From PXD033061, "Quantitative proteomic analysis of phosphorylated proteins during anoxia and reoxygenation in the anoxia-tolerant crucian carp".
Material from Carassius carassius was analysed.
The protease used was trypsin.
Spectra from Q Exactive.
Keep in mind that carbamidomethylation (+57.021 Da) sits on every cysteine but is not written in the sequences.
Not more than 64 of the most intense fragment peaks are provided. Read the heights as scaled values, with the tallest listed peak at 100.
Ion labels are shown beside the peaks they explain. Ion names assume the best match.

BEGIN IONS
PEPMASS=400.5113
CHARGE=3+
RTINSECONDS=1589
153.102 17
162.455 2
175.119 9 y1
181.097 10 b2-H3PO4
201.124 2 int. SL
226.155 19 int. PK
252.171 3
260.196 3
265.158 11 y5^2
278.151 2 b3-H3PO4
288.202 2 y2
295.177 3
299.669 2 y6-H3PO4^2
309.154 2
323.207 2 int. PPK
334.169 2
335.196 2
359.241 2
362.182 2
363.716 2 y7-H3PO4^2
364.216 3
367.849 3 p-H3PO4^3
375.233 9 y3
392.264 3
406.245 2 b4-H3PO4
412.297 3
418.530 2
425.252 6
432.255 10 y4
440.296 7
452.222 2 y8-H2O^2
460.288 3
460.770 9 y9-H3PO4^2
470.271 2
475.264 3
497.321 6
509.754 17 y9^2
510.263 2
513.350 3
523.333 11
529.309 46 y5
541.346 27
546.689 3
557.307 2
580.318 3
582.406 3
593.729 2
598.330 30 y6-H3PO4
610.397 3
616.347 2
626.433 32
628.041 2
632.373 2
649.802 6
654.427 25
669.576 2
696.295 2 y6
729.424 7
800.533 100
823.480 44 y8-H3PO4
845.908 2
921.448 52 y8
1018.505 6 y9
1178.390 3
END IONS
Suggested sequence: T[+79.9663]PPKS[+79.9663]PGSLR (99%)
Formula: C45H80N14O20P2
Precursor error: -2.3 ppm
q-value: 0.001
Measured neutral mass: 1198.512 Da
Order not fixed by the main ion series: P3-K4